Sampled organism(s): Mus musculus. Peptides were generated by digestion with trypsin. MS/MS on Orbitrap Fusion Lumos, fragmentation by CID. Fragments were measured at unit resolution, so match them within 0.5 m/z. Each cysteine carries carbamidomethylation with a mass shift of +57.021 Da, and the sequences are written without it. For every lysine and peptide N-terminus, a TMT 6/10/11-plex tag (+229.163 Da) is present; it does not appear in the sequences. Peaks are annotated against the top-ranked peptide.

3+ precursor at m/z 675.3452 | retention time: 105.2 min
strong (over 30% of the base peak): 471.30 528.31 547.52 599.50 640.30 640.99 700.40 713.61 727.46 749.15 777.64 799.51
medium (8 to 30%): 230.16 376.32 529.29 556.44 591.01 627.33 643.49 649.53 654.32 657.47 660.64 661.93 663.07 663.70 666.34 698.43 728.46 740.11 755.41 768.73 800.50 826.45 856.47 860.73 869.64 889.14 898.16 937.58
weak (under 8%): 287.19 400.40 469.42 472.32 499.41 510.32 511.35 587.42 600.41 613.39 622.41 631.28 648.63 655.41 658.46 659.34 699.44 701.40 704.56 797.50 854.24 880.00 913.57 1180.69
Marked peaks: {"230.16": "y2 +PN", "471.30": "y5 +PSG", "528.31": "y6 +G", "599.50": "y7 +A", "727.46": "y9 +GA", "826.45": "y10 +V", "913.57": "y11 +S", "587.42": "b4", "700.40": "b5 +I", "799.51": "b6 +V", "856.47": "b7 +G", "556.44": "b10++ +PTG", "649.53": "b12++ +SV", "713.61": "b14++ +GA", "749.15": "b15++ +A", "777.64": "b16++ +G", "869.64": "b18++ +PS", "898.16": "b19++ +G", "510.32": "y6-H2O", "547.52": "b10-H2O++", "1180.69": "b11-H2O", "591.01": "b11-H2O++", "704.56": "b14-H2O++", "740.11": "b15-H2O++", "768.73": "b16-H2O++", "889.14": "b19-H2O++", "937.58": "b20-H2O++", "860.73": "b18-H2O++ or y20-H2O++", "472.32": "y5 isotope", "529.29": "y6 isotope", "600.41": "y7 isotope", "701.40": "b5 isotope", "728.46": "y9 isotope", "800.50": "b6 isotope"}
ID: GENGIVGPTGSVGAAGPSGPN
Confidence: 0.99
PTMs: only the fixed ones | Elemental formula: C82[13C]4H139N24[15N]O31 | Bonds covered: 12 of 20 | Organism: Mus musculus | Measured neutral mass: 2023.014 Da | Peptide ends: one end was not made by the enzyme